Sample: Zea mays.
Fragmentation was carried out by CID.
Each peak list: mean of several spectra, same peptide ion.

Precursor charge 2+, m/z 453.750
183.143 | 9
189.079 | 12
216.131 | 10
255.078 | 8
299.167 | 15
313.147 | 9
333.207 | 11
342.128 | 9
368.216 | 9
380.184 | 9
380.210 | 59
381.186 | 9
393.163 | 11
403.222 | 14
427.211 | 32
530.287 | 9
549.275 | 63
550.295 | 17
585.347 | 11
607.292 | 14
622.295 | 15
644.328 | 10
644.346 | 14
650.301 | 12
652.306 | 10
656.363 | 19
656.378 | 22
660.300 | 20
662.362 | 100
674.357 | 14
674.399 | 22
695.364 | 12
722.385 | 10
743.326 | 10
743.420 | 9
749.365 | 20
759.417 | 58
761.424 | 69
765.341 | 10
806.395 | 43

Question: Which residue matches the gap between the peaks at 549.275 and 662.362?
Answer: The separation is 113.087, consistent with leucine or isoleucine (L/I) at residue mass 113.084.

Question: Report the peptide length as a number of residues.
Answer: 8 residues long.

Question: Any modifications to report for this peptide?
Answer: No modification to report.

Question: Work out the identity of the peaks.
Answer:
y3 +VSK	333.207
y5 +SE	549.275
y6 +L	662.362
y7 +P	759.417
y7^2	380.210
y2-H2O	216.131
y6-H2O	644.346
internal-PLSE	427.211

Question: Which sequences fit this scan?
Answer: FPLSEVSK
Reliability: 99%

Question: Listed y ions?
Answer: y3, y5, y6 and y7.

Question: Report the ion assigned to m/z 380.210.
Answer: The peak at m/z 380.210 is y7^2: the last 7 residues (PLSEVSK), charge 2+.

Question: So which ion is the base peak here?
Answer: m/z 662.362, ion y6, the last 6 residues (LSEVSK), charge 1+.